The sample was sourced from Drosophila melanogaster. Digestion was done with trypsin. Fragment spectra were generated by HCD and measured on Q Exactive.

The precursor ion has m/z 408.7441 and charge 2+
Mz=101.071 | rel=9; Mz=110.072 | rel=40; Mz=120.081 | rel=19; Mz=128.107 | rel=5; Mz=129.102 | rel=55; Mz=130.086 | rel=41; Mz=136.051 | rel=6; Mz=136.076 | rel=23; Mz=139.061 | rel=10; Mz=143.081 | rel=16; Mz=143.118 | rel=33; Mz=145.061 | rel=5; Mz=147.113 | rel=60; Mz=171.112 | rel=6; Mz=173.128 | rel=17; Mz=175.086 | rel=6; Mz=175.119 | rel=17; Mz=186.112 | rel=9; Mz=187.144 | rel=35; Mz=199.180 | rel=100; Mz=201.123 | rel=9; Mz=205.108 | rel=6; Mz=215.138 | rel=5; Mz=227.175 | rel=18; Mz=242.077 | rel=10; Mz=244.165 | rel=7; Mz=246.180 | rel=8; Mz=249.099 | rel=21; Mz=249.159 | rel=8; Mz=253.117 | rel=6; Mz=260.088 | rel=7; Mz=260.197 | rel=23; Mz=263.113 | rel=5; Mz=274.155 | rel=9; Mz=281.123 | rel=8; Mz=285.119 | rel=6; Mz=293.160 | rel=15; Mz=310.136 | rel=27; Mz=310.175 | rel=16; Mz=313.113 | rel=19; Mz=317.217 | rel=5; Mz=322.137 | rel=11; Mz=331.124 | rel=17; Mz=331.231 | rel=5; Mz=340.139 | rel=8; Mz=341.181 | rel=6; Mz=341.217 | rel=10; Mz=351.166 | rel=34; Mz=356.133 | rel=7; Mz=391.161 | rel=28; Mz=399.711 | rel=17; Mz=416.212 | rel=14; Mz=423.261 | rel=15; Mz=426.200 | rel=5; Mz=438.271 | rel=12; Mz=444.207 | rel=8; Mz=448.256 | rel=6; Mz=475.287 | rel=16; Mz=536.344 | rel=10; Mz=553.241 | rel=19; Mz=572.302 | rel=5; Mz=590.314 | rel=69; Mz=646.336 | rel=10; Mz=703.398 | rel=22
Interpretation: LISAGDLK, 0.50; or IIENLSK, 0.45
Neutral mass: 815.474 Da
Interpreted peaks for the first candidate:
Mz=101.071 | rel=9 | label=none; Mz=110.072 | rel=40 | label=none; Mz=120.081 | rel=19 | label=none; Mz=128.107 | rel=5 | label=none; Mz=129.102 | rel=55 | label=y1-H2O; Mz=130.086 | rel=41 | label=y1-NH3; Mz=136.051 | rel=6 | label=none; Mz=136.076 | rel=23 | label=none; Mz=139.061 | rel=10 | label=none; Mz=143.081 | rel=16 | label=none; Mz=143.118 | rel=33 | label=none; Mz=145.061 | rel=5 | label=none; Mz=147.113 | rel=60 | label=y1; Mz=171.112 | rel=6 | label=none; Mz=173.128 | rel=17 | label=none; Mz=175.086 | rel=6 | label=none; Mz=175.119 | rel=17 | label=none; Mz=186.112 | rel=9 | label=none; Mz=187.144 | rel=35 | label=none; Mz=199.180 | rel=100 | label=a2; Mz=201.123 | rel=9 | label=none; Mz=205.108 | rel=6 | label=none; Mz=215.138 | rel=5 | label=none; Mz=227.175 | rel=18 | label=b2; Mz=242.077 | rel=10 | label=none; Mz=244.165 | rel=7 | label=none; Mz=246.180 | rel=8 | label=none; Mz=249.099 | rel=21 | label=none; Mz=249.159 | rel=8 | label=none; Mz=253.117 | rel=6 | label=none; Mz=260.088 | rel=7 | label=none; Mz=260.197 | rel=23 | label=y2; Mz=263.113 | rel=5 | label=none; Mz=274.155 | rel=9 | label=none; Mz=281.123 | rel=8 | label=none; Mz=285.119 | rel=6 | label=none; Mz=293.160 | rel=15 | label=none; Mz=310.136 | rel=27 | label=none; Mz=310.175 | rel=16 | label=none; Mz=313.113 | rel=19 | label=none; Mz=317.217 | rel=5 | label=none; Mz=322.137 | rel=11 | label=none; Mz=331.124 | rel=17 | label=internal SAGD; Mz=331.231 | rel=5 | label=none; Mz=340.139 | rel=8 | label=none; Mz=341.181 | rel=6 | label=none; Mz=341.217 | rel=10 | label=none; Mz=351.166 | rel=34 | label=none; Mz=356.133 | rel=7 | label=none; Mz=391.161 | rel=28 | label=none; Mz=399.711 | rel=17 | label=none; Mz=416.212 | rel=14 | label=none; Mz=423.261 | rel=15 | label=none; Mz=426.200 | rel=5 | label=none; Mz=438.271 | rel=12 | label=none; Mz=444.207 | rel=8 | label=none; Mz=448.256 | rel=6 | label=none; Mz=475.287 | rel=16 | label=none; Mz=536.344 | rel=10 | label=none; Mz=553.241 | rel=19 | label=none; Mz=572.302 | rel=5 | label=y6-H2O; Mz=590.314 | rel=69 | label=y6; Mz=646.336 | rel=10 | label=none; Mz=703.398 | rel=22 | label=y7